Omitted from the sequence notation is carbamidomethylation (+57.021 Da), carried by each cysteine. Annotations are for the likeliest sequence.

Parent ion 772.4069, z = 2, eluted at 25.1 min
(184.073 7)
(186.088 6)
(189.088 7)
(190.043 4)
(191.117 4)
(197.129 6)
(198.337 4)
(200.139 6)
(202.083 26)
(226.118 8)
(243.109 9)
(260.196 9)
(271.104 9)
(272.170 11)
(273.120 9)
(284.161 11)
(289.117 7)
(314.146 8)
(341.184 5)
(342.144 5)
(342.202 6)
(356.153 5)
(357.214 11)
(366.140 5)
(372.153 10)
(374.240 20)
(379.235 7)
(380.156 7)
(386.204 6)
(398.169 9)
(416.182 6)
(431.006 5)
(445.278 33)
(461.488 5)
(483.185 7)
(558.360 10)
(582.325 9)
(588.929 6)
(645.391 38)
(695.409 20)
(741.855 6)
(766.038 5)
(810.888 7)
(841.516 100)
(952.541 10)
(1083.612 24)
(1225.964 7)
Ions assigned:
| m/z | ion |
|---|---|
| 260.196 | y2 +LK |
| 374.240 | y3 +N |
| 445.278 | y4 +A |
| 558.360 | y5 +L |
| 645.391 | y6 +S |
| 841.516 | y8 +PV |
| 1083.612 | y11 +GGQ |
| 189.088 | b2 +TS |
| 357.214 | y3-NH3 |
| 952.541 | y9-NH3 |
| 372.153 | b4-H2O |
| 184.073 | int SN-H2O |
| 186.088 | int GQ |
| 197.129 | int PV |
| 202.083 | int SN |
| 226.118 | int QP |
| 243.109 | int GGQ |
| 271.104 | int SNS-H2O |
| 273.120 | int NSA |
| 284.161 | int PVS |
| 289.117 | int SNS |
| 314.146 | int AGGQ |
| 386.204 | int SLAN |
| 582.325 | int PVSLAN |
Interpretation: TSNSAGGQPVSLANLK (0.99)
Elemental formula: C64H110N20O24
Monoisotopic mass: 1542.8002 Da
Share of listed intensity explained: 72%
Observed mass: 1542.799 Da
Cleavage: one end was not made by the enzyme
Stretches of unproven order: T1-S2, N3-A5, G6-Q8, P9-V10, L15-K16

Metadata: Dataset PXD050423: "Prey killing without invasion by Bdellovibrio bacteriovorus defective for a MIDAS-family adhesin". Proteomics of empty E. coli prey bdelloplasts left after predation by a Bdellovibrio bacteriovorus mutant lacking the MIDAS adhesin gene bd0875. The aim was to show that predator proteins secreted during failed invasion remain in the dead prey. A single enriched sample was analysed. Sample details: organism: Escherichia coli prey with Bdellovibrio bacteriovorus predator; strain: B. bacteriovorus HD100 Δbd0875 on E. coli S17-1; material: empty bdelloplasts enriched by Percoll gradient; genotype: predator deletion of bd0875 (MIDAS adhesin). Digestion was done with trypsin. Instrument: Q Exactive, HCD.